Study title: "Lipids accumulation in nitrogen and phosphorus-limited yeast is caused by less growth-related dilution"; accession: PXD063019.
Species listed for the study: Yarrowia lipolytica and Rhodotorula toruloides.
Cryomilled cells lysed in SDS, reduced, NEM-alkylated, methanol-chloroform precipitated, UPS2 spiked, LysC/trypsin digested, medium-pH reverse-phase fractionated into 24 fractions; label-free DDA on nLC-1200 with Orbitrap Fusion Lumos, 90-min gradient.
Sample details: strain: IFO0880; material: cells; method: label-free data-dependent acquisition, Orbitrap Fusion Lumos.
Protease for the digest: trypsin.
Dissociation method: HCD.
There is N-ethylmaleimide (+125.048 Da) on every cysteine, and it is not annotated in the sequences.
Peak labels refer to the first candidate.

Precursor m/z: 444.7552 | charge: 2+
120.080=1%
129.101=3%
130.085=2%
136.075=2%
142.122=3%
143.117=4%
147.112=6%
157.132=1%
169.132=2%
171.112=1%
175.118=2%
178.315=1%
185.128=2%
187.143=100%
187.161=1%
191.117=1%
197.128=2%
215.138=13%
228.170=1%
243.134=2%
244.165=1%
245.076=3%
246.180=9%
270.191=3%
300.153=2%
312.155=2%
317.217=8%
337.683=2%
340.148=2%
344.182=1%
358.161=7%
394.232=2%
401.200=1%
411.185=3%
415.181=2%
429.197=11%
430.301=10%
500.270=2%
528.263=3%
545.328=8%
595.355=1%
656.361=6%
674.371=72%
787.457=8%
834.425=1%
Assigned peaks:
y(1)	147.112
y(2)	246.180
y(3)	317.217
y(4)	430.301
y(5)	545.328
y(6)	674.371
y(6)²⁺	337.683
y(7)	787.457
y(7)²⁺	394.232
b(2)	215.138
b(3)	344.182
y(1)-H2O	129.101
y(1)-NH3	130.085
y(2)-H2O	228.170
y(6)-H2O	656.361
b(2)-H2O	197.128
a(2)	187.143
internal AV-CO	143.117
internal IA-CO	157.132
internal AV	171.112
internal IA	185.128
internal IE	243.134
internal ED	245.076
internal DIA	300.153
internal IED-H2O	340.148
internal IED	358.161
internal EDIA	429.197
Call: TIEDIAVK (0.99)
Modifications: none
Elemental formula: C39H69N9O14
Calculated mass: 887.4964 Da
Error: -0.6 ppm
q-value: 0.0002